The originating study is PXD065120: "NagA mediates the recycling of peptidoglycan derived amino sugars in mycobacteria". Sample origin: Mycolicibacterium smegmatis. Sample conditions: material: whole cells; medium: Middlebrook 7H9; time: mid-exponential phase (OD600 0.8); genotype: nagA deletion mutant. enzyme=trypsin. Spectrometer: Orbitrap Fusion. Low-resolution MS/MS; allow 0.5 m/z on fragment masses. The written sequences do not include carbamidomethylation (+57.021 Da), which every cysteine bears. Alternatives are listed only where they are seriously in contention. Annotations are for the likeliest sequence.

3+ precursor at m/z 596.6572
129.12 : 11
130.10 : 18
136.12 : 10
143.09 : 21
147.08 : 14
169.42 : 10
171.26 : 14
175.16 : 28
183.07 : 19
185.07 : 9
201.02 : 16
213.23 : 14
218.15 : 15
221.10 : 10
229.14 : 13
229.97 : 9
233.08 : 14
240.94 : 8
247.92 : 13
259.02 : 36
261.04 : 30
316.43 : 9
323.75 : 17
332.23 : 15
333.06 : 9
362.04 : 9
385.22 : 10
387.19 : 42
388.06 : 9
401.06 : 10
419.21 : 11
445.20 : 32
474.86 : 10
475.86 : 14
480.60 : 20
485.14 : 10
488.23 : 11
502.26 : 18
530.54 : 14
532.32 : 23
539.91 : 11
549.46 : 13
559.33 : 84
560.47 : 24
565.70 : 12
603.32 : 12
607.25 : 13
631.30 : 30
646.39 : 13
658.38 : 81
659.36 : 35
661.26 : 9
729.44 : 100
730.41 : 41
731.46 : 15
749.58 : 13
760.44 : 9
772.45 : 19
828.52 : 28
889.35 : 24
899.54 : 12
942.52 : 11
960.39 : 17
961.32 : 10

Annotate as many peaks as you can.
ion	m/z
y1+	175.16
y3+	387.19
y4+	502.26
y5+	559.33
y6+	658.38
y7+	729.44
y8+	828.52
y9+	899.54
b2+	261.04
b3+	332.23
b4+	419.21
b5+	532.32
b6+	631.30
b7+	760.44
b8+	889.35
b8++	445.20
b9+	960.39
b10++	530.54
b11++	565.70
a2+	233.08
y3+ isotope	388.06
y5+ isotope	560.47
y6+ isotope	659.36
y7+ isotope	730.41
b9+ isotope	961.32

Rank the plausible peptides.
M[Oxidation]LASLVEEAVAVGDLVR (99%)

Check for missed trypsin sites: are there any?
No missed cleavages.

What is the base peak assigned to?
m/z 729.44 is labelled y7+, which refers to the last 7 residues (AVGDLVR), charge 1+.

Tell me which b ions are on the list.
b2, b3, b4, b5, b6, b7, b8, b9, b10 and b11.

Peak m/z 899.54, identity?
m/z: 899.54 | Ion: y9+ | Description: the last 9 residues (AVAVGDLVR), charge 1+